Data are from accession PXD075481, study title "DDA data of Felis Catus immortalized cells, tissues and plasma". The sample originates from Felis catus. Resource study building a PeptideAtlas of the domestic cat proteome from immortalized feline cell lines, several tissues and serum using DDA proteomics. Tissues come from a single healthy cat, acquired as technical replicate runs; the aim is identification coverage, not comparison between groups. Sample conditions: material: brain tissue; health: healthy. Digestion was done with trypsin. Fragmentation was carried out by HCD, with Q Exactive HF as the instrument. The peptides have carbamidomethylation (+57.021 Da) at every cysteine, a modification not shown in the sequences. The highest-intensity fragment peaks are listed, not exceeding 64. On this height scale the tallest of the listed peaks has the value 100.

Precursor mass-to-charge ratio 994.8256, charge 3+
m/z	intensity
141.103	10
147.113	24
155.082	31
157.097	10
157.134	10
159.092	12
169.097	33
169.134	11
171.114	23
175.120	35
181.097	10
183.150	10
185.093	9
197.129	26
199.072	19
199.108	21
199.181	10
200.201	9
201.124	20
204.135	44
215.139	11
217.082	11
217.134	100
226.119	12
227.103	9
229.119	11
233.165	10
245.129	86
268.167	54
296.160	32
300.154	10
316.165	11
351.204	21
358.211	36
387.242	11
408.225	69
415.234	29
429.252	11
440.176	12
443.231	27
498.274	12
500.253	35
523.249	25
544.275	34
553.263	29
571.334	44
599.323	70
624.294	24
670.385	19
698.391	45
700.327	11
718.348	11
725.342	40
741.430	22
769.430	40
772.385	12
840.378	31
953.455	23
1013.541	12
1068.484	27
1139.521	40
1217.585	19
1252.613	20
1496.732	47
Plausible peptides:
1. ESSPGLFPPTFGVVAPFLADLDTTDGFGK	very high, 99%
Modifications: none | Monoisotopic mass: 2981.4699 Da | Bond coverage: 17 of 28 | Observed mass: 2981.455 Da | Residues the ladder does not order: E1-S2, S3-F7, P8-G12, V13-A15
Ion assignments: 147.113 (y1); 199.072 (b2-H2O); 204.135 (y2); 217.082 (b2); 268.167 (internal PGL); 296.160 (internal PPT); 300.154 (internal LAD); 316.165 (internal APF); 351.204 (y3); 358.211 (internal LFP); 408.225 (y4); 415.234 (internal PGLF); 429.252 (internal APFL); 440.176 (b5-H2O); 443.231 (internal FPPT); 500.253 (internal PPTFG); 523.249 (y5); 544.275 (internal PFLAD); 553.263 (b6-H2O); 599.323 (internal PPTFGV); 624.294 (y6); 700.327 (y13^2+); 718.348 (b7); 725.342 (y7); 840.378 (y8); 953.455 (y9); 1068.484 (y10); 1139.521 (y11); 1217.585 (b12); 1252.613 (y12); 1496.732 (y14)